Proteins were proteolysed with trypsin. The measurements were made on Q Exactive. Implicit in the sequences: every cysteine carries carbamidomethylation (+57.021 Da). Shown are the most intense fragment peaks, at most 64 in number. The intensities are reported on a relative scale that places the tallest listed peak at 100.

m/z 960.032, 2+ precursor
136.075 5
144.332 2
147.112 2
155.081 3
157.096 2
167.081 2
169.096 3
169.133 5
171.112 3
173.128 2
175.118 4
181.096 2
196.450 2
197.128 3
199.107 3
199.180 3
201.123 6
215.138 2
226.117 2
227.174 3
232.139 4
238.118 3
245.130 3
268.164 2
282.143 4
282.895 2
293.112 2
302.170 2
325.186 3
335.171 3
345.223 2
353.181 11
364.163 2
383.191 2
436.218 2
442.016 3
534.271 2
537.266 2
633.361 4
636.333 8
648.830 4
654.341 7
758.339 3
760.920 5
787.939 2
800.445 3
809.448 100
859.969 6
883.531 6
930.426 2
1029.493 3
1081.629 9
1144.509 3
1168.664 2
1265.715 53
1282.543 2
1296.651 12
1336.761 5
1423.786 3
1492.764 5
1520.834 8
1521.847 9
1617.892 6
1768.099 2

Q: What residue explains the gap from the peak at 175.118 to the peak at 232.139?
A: It works out to 57.021, which fits glycine (G) (residue mass 57.021).

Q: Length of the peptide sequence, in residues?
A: It has 20 residues.

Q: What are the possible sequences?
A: SLTPPSAPSPTPIGTAVIGR [firm]

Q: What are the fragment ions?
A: y1 = 175.118 | y2 = 232.139 | y3 = 345.223 | y9 = 883.531 | y11 = 1081.629 | y12 = 1168.664 | y13 = 1265.715 | y13(2+) = 633.361 | y14 = 1336.761 | y15 = 1423.786 | y16 = 1520.834 | y16(2+) = 760.920 | y17 = 1617.892 | y17(2+) = 809.448 | y18(2+) = 859.969 | b2 = 201.123 | b3 = 302.170 | b7 = 654.341 | y17-H2O(2+) = 800.445 | b7-H2O = 636.333 | a2 = 173.128 | int(AP) = 169.096 | int(IG) = 171.112 | int(TP-H2O) = 181.096 | int(LT-H2O) = 197.128 | int(TP) = 199.107 | int(LT) = 215.138 | int(PIG) = 268.164 | int(PPS) = 282.143 | int(PPSA) = 353.181 | int(TPPS) = 383.191 | int(PPSAPS) = 537.266 | y16 M+1 = 1521.847

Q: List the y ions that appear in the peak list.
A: y1, y2, y3, y9, y11, y12, y13, y14, y15, y16, y17 and y18.

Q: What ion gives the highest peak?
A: Assignment for m/z 809.448: y17(2+), i.e. the last 17 residues (PPSAPSPTPIGTAVIGR), charge 2+.

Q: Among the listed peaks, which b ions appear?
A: b2, b3 and b7.